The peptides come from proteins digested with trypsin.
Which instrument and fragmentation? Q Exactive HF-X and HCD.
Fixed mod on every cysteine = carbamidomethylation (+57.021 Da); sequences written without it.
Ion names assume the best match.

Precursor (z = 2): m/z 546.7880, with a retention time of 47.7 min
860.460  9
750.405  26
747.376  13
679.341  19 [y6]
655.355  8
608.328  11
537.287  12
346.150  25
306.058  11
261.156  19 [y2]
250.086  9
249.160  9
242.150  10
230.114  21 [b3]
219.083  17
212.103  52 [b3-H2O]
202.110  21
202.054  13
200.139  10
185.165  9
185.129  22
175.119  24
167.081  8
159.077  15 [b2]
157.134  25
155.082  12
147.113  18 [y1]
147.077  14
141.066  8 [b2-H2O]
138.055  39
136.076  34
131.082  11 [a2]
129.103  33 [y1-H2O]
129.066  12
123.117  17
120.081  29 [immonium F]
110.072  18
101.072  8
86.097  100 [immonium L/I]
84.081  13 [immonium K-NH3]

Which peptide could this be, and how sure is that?
ASALAAAFENK
Estimated probability: 99%

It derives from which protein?
Uncharacterized protein (Esi_0110_0042, D7FHR2), residues 426 to 436.

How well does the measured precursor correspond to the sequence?
Taking 546.7878 as the calculated m/z, the error equals +0.3 ppm.

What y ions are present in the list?
y1, y2 and y6.